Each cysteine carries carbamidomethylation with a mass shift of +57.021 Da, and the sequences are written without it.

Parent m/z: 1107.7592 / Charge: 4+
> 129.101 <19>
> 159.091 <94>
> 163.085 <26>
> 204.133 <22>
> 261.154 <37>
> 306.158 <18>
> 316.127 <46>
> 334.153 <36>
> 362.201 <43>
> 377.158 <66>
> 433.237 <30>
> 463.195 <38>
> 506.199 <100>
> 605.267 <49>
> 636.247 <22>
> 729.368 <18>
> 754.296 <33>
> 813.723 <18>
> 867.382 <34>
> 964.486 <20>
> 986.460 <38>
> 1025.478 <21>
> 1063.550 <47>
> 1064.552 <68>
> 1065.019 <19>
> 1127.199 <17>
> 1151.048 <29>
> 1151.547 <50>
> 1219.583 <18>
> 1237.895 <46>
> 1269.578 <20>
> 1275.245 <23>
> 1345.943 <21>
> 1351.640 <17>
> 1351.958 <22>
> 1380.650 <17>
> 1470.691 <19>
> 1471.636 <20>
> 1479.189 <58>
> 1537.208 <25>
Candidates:
1) (+43.01)-FWEVISDEHGIDPTGTYHGDSDLQLDRISVYYNEATGGK (confidence 90%)
PTMs: carbamylation on the N-terminus | Share of listed intensity explained: 61% | Taxon: Homo sapiens
Marked peaks: {"129.10": "y1-H2O", "159.09": "imm. W", "163.09": "a1", "204.13": "y2", "261.15": "y3", "316.13": "internal WE", "362.20": "y4", "377.16": "b2", "433.24": "y5", "506.20": "b3", "605.27": "b4", "729.37": "y13++", "986.46": "y27+++", "1065.02": "y19++", "1127.20": "y31+++", "1151.05": "y21++", "1151.55": "y21++ M+1", "1219.58": "y22++", "1275.25": "y35+++", "1351.64": "y24++", "1471.64": "b12", "1479.19": "y27++"}

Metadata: The analysed material came from Homo sapiens. Sample conditions: clinical group: histologically normal; time: fetal; material: heart; extract: basic reversed-phase peptide fractionation; method: basic reversed-phase fractionation, LTQ Orbitrap Elite; fraction: 12. Enzyme used for proteolysis: trypsin. Fragmented by HCD.